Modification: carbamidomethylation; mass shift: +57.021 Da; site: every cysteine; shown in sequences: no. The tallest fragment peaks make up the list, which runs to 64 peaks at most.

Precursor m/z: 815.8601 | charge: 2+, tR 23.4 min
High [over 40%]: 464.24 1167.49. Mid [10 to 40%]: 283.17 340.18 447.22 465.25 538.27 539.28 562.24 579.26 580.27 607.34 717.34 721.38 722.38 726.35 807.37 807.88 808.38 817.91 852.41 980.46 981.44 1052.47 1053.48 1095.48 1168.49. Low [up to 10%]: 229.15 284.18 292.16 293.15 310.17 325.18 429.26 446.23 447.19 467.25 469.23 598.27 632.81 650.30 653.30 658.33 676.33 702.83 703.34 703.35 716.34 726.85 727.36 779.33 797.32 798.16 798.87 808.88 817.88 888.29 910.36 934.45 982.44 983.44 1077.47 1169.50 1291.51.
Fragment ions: [(292.16, "y2-H2O"), (293.15, "y2-NH3"), (310.17, "y2"), (446.23, "y4-H2O"), (447.22, "y4-NH3"), (464.24, "y4"), (465.25, "y4 M+1"), (562.24, "y5-NH3"), (579.26, "y5"), (580.27, "y5 M+1"), (607.34, "b5"), (632.81, "b11 2+"), (650.30, "y6"), (703.35, "b6-H2O"), (721.38, "b6"), (779.33, "y7"), (852.41, "b7"), (910.36, "y8"), (981.44, "b8"), (982.44, "b8 M+1"), (1052.47, "b9"), (1053.48, "b9 M+1"), (1167.49, "b10"), (1168.49, "b10 M+1")]
Match: HIENLNMEADPGQY
Estimated probability: 0.99
Mods: none
Molecular formula: C69H103N19O25S
Theoretical neutral mass: 1629.7093 Da
Precursor error: -2.3 ppm
Matched intensity: 53%
Bonds covered: 8 of 13
Protein: Basigin (BSG, P35613)
Taxon: Homo sapiens
Measured neutral mass: 1629.706 Da

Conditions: The sample was sourced from Homo sapiens. Sample details: material: neural retina; clinical group: healthy (no visual impairment). The proteins were cleaved with chymotrypsin. The experiment used timsTOF Pro 2 as its mass spectrometer. Fragments were measured at unit resolution, so match them within 0.5 m/z.